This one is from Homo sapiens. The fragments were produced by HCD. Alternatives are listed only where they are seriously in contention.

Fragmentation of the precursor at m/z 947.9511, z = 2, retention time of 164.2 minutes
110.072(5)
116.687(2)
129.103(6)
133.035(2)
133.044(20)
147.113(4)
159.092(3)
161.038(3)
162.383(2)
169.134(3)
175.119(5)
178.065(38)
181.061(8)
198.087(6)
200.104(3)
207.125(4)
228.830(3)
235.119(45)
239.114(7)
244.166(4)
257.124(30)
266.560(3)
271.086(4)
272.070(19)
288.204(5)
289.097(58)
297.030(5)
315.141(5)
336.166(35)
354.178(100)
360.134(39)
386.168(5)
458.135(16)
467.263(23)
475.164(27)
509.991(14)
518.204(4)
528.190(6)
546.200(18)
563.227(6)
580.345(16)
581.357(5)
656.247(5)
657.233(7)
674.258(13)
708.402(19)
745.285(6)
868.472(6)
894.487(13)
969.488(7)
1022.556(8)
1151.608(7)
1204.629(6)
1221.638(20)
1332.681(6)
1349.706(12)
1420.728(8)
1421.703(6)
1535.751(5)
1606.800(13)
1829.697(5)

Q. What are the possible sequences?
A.
1. C[Carbamidomethyl]QADAQAQQWQLLPHT [0.99]

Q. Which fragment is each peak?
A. [(257.124, "y2+ +HT"), (354.178, "y3+ +P"), (467.263, "y4+ +L"), (580.345, "y5+ +L"), (708.402, "y6+ +Q"), (894.487, "y7+ +W"), (1022.556, "y8+ +Q"), (1221.638, "y10+ +AQ"), (1349.706, "y11+ +Q"), (1420.728, "y12+ +A"), (1535.751, "y13+ +D"), (1606.800, "y14+ +A"), (289.097, "b2+ +C[Carbamidomethyl]Q"), (360.134, "b3+ +A"), (475.164, "b4+ +D"), (546.200, "b5+ +A"), (674.258, "b6+ +Q"), (745.285, "b7+ +A"), (239.114, "y2-H2O+"), (336.166, "y3-H2O+"), (1204.629, "y10-NH3+"), (1332.681, "y11-NH3+"), (271.086, "b2-H2O+"), (272.070, "b2-NH3+"), (458.135, "b4-NH3+"), (528.190, "b5-H2O+"), (656.247, "b6-H2O+"), (657.233, "b6-NH3+"), (133.044, "a1+"), (518.204, "a5+"), (200.104, "int. QA"), (207.125, "int. PH-CO"), (235.119, "int. PH"), (386.168, "int. QADA"), (110.072, "immonium H"), (159.092, "immonium W")]

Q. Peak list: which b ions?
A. b2, b3, b4, b5, b6 and b7.